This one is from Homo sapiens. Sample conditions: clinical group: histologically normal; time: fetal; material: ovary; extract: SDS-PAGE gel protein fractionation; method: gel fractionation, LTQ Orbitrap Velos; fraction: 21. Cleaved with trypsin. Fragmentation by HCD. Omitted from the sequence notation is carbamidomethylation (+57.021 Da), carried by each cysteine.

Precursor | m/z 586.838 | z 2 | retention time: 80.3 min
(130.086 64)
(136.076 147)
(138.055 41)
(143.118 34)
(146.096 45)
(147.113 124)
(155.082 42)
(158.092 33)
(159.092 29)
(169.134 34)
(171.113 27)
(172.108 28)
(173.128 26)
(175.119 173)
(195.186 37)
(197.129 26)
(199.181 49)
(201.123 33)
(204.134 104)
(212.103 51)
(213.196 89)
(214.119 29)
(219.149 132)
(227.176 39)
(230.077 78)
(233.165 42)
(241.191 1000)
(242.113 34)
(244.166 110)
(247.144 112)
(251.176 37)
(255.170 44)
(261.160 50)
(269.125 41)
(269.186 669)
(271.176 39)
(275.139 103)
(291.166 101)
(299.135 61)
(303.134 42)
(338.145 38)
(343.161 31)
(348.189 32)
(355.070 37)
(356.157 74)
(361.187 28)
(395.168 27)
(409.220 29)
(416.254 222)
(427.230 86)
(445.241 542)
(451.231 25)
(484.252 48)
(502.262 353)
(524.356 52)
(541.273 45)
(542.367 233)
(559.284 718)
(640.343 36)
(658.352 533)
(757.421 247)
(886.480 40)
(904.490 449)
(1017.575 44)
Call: (+42.01)-IIFVVGGPGSGK, 99%
Elemental formula: C55H89N13O15; Intensity explained: 76%; Bond coverage: 11 of 11; Source protein: Adenylate kinase isoenzyme 1 (AK1, P00568); Protein's organism: Homo sapiens; Order not fixed by the main ion series: none
Interpreted peaks:
147.113,y1 +K
204.134,y2 +G
291.166,y3 +S
348.189,y4 +G
445.241,y5 +P
502.262,y6 +G
559.284,y7 +G
658.352,y8 +V
757.421,y9 +V
904.490,y10 +F
1017.575,y11 +I
269.186,b2 +(+42.01)-II
416.254,b3 +F
130.086,y1-NH3
427.230,y5-H2O
484.252,y6-H2O
541.273,y7-H2O
640.343,y8-H2O
886.480,y10-H2O
251.176,b2-H2O
241.191,a2
155.082,internal-GP
212.103,internal-GGP
214.119,internal-VGG
219.149,internal-FV-CO
233.165,internal-IF-CO
242.113,internal-PGS
247.144,internal-FV
261.160,internal-IF
269.125,internal-GGPG
299.135,internal-GPGS